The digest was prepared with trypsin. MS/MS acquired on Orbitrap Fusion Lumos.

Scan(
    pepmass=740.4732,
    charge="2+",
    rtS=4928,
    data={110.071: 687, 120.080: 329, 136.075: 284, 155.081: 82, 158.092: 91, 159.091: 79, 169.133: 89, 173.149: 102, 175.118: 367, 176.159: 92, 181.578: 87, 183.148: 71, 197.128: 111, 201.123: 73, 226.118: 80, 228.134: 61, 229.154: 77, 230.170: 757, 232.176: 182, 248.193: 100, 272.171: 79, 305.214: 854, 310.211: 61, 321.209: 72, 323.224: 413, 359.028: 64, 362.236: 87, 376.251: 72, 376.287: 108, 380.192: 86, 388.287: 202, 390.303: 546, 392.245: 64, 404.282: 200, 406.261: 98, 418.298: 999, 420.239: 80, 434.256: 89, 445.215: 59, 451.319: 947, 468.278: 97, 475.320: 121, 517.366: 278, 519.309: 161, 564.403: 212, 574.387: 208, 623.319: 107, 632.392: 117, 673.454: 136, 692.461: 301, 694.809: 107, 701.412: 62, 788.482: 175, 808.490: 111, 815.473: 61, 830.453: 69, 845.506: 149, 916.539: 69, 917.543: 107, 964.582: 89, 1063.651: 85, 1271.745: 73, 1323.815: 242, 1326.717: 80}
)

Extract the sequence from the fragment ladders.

Precursor: m/z 740.4732; charge: 2+; neutral mass: 1478.932 Da.

From the C-terminus, the y series, with water plus one proton (19.018) as its origin:
y1 451.319: +432.301 = K(+304.21)
y2 564.403: +113.084 = L/I
y 692.461: +128.058 = a gap (could be Q, or A + G, in either order)
From the last y ion to the whole peptide (MH+): 787.48 = a gap of unknown composition

b series (read from the N-terminus; start 1.007, a proton):
b1 418.298: +417.291 = L/I with the terminal +304.21
b2 517.366: +99.068 = V
b3 574.387: +57.021 = G
b4 673.454: +99.067 = V
b5 788.482: +115.028 = D
b6 845.506: +57.024 = G
b7 916.539: +71.033 = A
Subtracting water and the last b ion from MH+: 545.39 = a gap (could be K(+304.21) + L/I, in either order)

Matched to [+304.2071]-IVGVDGAIK[+304.2071], 1478.932 Da calc. These steps cannot tell L from I.

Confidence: secure
Ion assignments:
305.214 tag ion
390.303 a1
418.298 b1
451.319 y1
517.366 b2
564.403 y2
574.387 b3
673.454 b4
692.461 y4
788.482 b5
845.506 b6
916.539 b7